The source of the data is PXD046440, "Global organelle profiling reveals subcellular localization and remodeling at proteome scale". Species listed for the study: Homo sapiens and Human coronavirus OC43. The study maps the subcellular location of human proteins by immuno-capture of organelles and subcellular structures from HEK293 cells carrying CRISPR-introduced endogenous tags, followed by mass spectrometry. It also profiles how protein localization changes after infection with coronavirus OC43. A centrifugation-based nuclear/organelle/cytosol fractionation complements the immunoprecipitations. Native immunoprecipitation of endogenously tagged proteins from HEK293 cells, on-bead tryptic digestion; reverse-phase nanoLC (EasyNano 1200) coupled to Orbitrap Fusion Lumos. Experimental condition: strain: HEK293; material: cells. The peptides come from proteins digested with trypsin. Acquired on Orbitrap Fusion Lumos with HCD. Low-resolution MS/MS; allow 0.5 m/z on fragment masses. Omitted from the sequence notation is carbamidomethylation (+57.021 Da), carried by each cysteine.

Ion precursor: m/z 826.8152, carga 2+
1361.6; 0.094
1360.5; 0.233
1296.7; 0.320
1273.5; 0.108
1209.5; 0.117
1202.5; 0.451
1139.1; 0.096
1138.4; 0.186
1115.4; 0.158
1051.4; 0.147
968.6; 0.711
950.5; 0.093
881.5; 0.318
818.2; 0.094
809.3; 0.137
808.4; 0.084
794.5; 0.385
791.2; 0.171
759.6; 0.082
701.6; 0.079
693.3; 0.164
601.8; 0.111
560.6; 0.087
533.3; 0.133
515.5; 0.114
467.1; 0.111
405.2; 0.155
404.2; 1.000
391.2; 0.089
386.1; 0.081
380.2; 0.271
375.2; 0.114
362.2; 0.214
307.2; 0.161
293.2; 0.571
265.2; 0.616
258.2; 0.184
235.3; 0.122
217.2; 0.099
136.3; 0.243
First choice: YESASM(+15.99)SSTCEPCK
P(correct): 0.99
Chemical formula: C64H101N17O28S3; Calculated mass: 1651.6164 Da; Explained intensity: 69%; Backbone bonds with an ion: 11 of 13; Protein match: Pericentriolar material 1 protein (PCM1, Q15154); Protein's organism: Homo sapiens; Measured neutral mass: 1651.616 Da; Order taken from the database: Y1-E2, C13-K14
Peak identities: 307.2 y_2, 404.2 y_3, 533.3 y_4, 693.3 y_5, 794.5 y_6, 881.5 y_7, 968.6 y_8, 1115.4 y_9, 1202.5 y_10, 601.8 y_10(2+), 1273.5 y_11, 1360.5 y_12, 293.2 b_2, 380.2 b_3, 950.5 y_8-H2O, 362.2 b_3-H2O, 265.2 a_2, 818.2 precursor-H2O(2+), 405.2 y_3 M+1, 1361.6 y_12 M+1